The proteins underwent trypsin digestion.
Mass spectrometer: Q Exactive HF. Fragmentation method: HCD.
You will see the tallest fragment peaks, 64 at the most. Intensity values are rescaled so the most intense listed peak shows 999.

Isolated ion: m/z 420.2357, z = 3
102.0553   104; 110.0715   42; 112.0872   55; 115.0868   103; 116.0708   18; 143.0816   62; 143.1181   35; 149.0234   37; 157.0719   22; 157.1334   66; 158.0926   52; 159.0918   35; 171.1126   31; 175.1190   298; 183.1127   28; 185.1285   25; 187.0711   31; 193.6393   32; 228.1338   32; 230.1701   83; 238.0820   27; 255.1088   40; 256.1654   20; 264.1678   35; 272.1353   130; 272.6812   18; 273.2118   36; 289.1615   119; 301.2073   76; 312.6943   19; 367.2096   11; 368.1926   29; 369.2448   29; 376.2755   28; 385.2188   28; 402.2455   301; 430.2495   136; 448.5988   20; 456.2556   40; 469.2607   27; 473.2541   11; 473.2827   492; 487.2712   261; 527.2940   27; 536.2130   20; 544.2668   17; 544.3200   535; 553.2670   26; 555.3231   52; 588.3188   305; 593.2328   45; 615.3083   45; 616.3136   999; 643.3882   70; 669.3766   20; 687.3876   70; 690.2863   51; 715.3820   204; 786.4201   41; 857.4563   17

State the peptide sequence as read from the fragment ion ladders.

The precursor ion at m/z 420.2357 carries charge 3+, so its neutral mass is 1257.685 Da.

For the y series, read from the C-terminus and start from water plus a proton (19.018):
y1 175.1190: +156.1012 = R
y2 289.1615: +114.0425 = N
y3 402.2455: +113.0840 = L/I
y4 473.2827: +71.0372 = A
y5 544.3200: +71.0373 = A
y6 643.3882: +99.0682 = V
Beyond the last y ion, up to the whole peptide (MH+): 615.30 = residues not identified by this step

b series (read from the N-terminus; start 1.007, a proton):
b1 301.2073: +300.2000 = A with the terminal +229.16
b2 430.2495: +129.0422 = E
b3 487.2712: +57.0217 = G
b4 616.3136: +129.0424 = E
b5 715.3820: +99.0684 = V
b6 786.4201: +71.0381 = A
b7 857.4563: +71.0362 = A
MH+ less water exceeds the last b ion by 383.23, corresponding to residues not identified by this step

The peptide assignment is [TMT6plex]-AEGEVAALNR, for which the calculated mass is 1257.688 Da. Caveat: nothing in these steps tells L from I.

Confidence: high, 99%
Interpreted peaks:
102.0553	imm. E
112.0872	imm. R-NH3
115.0868	int AA-CO
143.0816	int AA
143.1181	int VA-CO
157.1334	int AL-CO
158.0926	y1-NH3+
171.1126	int VA
175.1190	y1+
185.1285	int AL
187.0711	int EG
228.1338	int LN
230.1701	tag ion
256.1654	int AAL
272.1353	y2-NH3+
273.2118	a1+
289.1615	y2+
301.2073	b1+
385.2188	y3-NH3+
402.2455	y3+
430.2495	b2+
456.2556	y4-NH3+
469.2607	b3-H2O+
473.2827	y4+
487.2712	b3+
527.2940	y5-NH3+
544.3200	y5+
588.3188	a4+
616.3136	b4+
643.3882	y6+
687.3876	a5+
715.3820	b5+
786.4201	b6+
857.4563	b7+